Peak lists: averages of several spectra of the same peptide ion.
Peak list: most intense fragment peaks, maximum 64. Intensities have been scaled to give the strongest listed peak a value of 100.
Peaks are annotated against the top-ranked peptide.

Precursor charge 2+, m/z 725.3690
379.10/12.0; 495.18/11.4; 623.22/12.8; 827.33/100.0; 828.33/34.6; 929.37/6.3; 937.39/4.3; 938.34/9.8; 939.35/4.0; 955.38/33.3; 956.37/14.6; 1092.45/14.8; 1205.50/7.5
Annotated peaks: 827.33 y7; 955.38 y8 +Q; 1092.45 y9 +H; 1205.50 y10 +L; 495.18 b4; 623.22 b5 +Q; 937.39 y8-H2O; 938.34 y8-NH3; 828.33 y7 iso1; 939.35 y8-NH3 iso1; 956.37 y8 iso1
Putative peptide: IMLHQPASAYYR - 90%
Molecular formula: C66H100N18O17S | Calculated monoisotopic mass: 1448.7235 Da | Cleavages seen: 4 of 11 | Protein match: ATP-dependent Clp protease proteolytic subunit (clpP, P26567) | Position in protein: 123-134 | Order taken from the database: I1-M2, P6-R12

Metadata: Sample from Zea mays. Peptide fragmentation: HCD. Low-resolution MS/MS; allow 0.5 m/z on fragment masses.